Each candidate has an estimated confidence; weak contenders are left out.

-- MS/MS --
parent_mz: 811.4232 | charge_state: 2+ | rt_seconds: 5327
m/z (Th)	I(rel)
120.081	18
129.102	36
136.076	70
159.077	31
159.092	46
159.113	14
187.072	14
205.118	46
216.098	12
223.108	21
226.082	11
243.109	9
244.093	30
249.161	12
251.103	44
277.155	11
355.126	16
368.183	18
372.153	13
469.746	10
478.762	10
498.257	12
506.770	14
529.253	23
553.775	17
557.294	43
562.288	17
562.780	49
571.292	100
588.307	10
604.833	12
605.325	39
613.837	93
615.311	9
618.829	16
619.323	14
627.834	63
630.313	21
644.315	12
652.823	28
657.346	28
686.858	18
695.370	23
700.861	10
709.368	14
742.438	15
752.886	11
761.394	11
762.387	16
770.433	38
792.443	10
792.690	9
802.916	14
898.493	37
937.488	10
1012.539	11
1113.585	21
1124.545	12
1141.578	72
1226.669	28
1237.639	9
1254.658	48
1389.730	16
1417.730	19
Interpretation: DAWRKIQNEIYSV
Certainty: 99%
Mass error: +3.6 ppm
Explained intensity: 69%
Bonds covered: 10 of 12
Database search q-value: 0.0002
From protein: Large ribosomal subunit protein uL16 (LOC113504531, A0A7E5WQP8)
Protein positions: 207-219
Measured neutral mass: 1620.832 Da
Order not fixed by the main ion series: D1-A2, W3-R4
Identified fragments: immonium Y (136.08) | a(2) (159.08) | immonium W (159.09) | b(2) (187.07) | y(2) (205.12) | int. NE-CO (216.10) | int. YS-CO (223.11) | int. NE-H2O (226.08) | int. QN (243.11) | int. NE (244.09) | int. IY-CO (249.16) | int. YS (251.10) | int. IY (277.16) | y(3) (368.18) | int. QNE (372.15) | b(8)-NH3++ (498.26) | b(8)++ (506.77) | b(4) (529.25) | b(9)-H2O++ (562.29) | b(9)-NH3++ (562.78) | b(9)++ (571.29) | b(10)-H2O++ (618.83) | b(10)-NH3++ (619.32) | b(10)++ (627.83) | b(5) (657.35) | b(11)-NH3++ (700.86) | b(11)++ (709.37) | a(6) (742.44) | b(12)++ (752.89) | b(6) (770.43) | p-NH3++ (802.92) | b(7) (898.49) | b(8) (1012.54) | a(9) (1113.59) | b(9)-NH3 (1124.55) | b(9) (1141.58) | a(10) (1226.67) | b(10)-NH3 (1237.64) | b(10) (1254.66) | a(11) (1389.73) | b(11) (1417.73)

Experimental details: Taxonomy: Trichoplusia ni. Recorded for this sample: strain: High Five cells; material: purified recombinant human UBR4/KCMF1/CALM1 complex with copurified insect proteins; extract: HisTrap affinity and size-exclusion purification. The digest was prepared with Asp-N. Acquisition: HCD on Orbitrap Exploris 480.